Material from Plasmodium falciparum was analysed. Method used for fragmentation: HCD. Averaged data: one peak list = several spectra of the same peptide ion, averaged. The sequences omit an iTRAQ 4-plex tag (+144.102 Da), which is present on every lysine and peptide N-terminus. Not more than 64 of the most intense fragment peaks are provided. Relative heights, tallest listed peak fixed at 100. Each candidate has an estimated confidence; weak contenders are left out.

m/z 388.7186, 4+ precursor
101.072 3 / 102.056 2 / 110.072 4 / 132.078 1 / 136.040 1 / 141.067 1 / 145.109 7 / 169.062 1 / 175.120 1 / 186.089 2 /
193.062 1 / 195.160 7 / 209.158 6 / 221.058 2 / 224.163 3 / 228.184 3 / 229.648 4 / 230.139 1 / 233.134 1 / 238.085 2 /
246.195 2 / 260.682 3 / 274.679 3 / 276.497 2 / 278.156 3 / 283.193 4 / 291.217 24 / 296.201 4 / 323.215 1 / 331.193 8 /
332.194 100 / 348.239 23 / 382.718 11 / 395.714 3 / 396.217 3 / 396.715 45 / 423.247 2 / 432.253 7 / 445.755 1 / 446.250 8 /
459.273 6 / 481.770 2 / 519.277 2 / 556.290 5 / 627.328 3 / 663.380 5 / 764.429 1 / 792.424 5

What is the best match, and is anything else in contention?
KMDEVANQGK
Posterior probability: 0.99

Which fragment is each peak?
101.07 = imm. Q, 102.06 = imm. E, 145.11 = intact tag, 186.09 = int AN, 209.16 = b1^2+, 230.14 = y3-17^2+, 274.68 = b2^2+, 291.22 = y1, 331.19 = y5^2+, 332.19 = b3^2+, 348.24 = y2, 396.72 = b4^2+, 446.25 = b5^2+, 459.27 = y3-17, 481.77 = b6^2+, 663.38 = b3, 764.43 = a4, 792.42 = b4

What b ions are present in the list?
b1, b2, b3, b4, b5 and b6.

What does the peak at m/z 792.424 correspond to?
The ion at m/z 792.424 is b4, corresponding to the first 4 residues (KMDE), charge 1+.

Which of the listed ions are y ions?
y1, y2 and y5.